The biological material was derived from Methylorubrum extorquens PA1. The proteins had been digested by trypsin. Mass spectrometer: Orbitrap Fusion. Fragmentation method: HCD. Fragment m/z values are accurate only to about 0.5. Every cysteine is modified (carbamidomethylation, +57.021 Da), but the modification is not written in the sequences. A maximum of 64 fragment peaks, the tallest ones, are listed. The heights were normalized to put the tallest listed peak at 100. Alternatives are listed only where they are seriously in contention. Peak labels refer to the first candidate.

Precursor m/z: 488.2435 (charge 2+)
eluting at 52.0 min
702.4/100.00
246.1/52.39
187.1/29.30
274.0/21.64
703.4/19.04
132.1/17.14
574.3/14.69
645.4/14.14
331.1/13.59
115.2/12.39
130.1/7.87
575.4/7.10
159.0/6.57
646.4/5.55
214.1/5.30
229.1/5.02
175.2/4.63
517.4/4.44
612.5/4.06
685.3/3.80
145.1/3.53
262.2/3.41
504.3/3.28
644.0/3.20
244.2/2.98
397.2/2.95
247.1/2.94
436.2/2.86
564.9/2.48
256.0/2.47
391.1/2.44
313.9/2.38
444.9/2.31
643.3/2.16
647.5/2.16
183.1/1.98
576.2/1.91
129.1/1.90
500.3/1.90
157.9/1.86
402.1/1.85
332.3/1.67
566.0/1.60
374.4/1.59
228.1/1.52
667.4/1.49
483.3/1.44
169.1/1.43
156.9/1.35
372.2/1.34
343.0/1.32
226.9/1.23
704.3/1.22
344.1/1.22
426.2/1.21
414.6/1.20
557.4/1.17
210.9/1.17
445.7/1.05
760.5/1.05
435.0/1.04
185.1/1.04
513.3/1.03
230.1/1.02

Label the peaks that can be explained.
[(159.0, "imm. W"), (175.2, "y1"), (246.1, "a2"), (256.0, "b2-H2O"), (274.0, "b2"), (331.1, "b3 or y3"), (444.9, "y8++"), (517.4, "y4"), (574.3, "y5"), (575.4, "y5 isotope"), (645.4, "y6 or b6"), (702.4, "y7"), (703.4, "y7 isotope")]

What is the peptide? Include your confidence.
#1 SWGAGWGVR: 99%

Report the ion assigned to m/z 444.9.
Identity of m/z 444.9: y8++ - the last 8 residues (WGAGWGVR), charge 2+.

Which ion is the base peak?
The ion y7 gives the peak at m/z 702.4; it corresponds to the last 7 residues (GAGWGVR), charge 1+.

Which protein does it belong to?
Probable cytosol aminopeptidase (pepA, A9VXD6), residues 477 to 485.